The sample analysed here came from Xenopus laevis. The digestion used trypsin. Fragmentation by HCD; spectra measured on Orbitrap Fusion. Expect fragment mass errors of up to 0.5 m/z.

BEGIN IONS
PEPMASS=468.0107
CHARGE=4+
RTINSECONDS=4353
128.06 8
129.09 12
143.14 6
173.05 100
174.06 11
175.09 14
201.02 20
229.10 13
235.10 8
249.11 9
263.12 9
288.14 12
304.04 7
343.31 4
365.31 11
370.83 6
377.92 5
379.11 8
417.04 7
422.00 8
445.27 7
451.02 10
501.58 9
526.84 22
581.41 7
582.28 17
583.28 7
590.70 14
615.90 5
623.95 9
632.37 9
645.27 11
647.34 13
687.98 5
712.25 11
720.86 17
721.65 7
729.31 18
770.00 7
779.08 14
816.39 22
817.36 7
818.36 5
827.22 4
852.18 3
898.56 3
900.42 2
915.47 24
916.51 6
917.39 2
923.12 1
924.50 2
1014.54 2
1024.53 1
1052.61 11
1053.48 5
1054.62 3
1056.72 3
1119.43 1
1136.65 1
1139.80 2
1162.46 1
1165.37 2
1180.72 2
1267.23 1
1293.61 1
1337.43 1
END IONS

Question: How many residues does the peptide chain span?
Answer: The peptide is 16 residues long.

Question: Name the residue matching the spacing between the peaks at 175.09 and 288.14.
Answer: Measured gap 113.05 versus residue mass 113.08: a match to leucine or isoleucine (L/I).

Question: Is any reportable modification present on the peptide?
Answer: No reportable modification.

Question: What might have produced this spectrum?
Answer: SILDFLQHVSPSKEIR, 99%

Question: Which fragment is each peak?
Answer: 173.05 (a2), 175.09 (y1), 201.02 (b2), 288.14 (y2), 365.31 (y6(2+)), 526.84 (y9(2+)), 582.28 (y10-NH3(2+) or y10-H2O(2+)), 590.70 (y10(2+)), 632.37 (y5), 647.34 (y11(2+)), 720.86 (y12(2+)), 729.31 (y6), 816.39 (y7), 915.47 (y8), 916.51 (y8 iso1), 1052.61 (y9), 1293.61 (y11)

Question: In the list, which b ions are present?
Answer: b2.

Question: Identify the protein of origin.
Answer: Thimet oligopeptidase (thop1.S, A0A8J0U0W1), residues 75 to 90; number of other genes with the same peptide: 1.